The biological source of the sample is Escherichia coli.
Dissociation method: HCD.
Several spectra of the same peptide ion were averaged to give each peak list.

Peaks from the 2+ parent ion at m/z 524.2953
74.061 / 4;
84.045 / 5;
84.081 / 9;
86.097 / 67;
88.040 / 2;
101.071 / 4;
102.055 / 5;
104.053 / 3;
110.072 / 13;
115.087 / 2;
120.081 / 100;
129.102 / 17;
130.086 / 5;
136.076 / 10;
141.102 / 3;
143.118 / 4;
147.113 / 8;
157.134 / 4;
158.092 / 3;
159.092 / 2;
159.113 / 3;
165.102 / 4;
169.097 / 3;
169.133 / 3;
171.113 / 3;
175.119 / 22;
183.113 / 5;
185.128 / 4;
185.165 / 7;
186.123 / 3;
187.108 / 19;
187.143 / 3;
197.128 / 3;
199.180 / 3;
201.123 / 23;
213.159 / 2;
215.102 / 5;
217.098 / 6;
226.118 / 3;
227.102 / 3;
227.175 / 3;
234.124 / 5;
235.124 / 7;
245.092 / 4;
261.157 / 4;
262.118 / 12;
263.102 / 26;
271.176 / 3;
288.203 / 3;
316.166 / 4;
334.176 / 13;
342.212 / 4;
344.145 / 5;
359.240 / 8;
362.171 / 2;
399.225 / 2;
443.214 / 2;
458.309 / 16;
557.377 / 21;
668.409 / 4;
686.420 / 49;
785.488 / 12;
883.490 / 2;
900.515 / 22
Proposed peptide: FN[Deamidated]VEVVAIR
Match confidence: 0.99
Modifications: deamidation on N2 | Explained intensity: 69% | Bond coverage: 8 of 8 | Protein match: FKBP-type peptidyl-prolyl cis-trans isomerase SlyD (slyD, P0A9K9) | Species: Escherichia coli
Fragment matches: Imm-E-H2O = 84.045, Imm-L/I = 86.097, Imm-E = 102.055, Imm-F = 120.081, VA-CO internal = 143.118, AI-CO internal = 157.134, y1-NH3 = 158.092, VA internal = 171.113, y1 = 175.119, AI internal = 185.128, N[Deamidated]V-CO internal = 187.108, N[Deamidated]V internal = 215.102, b2-H2O = 245.092, b2 = 263.102, y2-NH3 = 271.176, y2 = 288.203, a3 = 334.176, y3-NH3 = 342.212, N[Deamidated]VE internal = 344.145, y3 = 359.240, b3 = 362.171, EVVA internal = 399.225, N[Deamidated]VEV internal = 443.214, y4 = 458.309, y5 = 557.377, y6-H2O = 668.409, y6 = 686.420, y7 = 785.488, y8-NH3 = 883.490, y8 = 900.515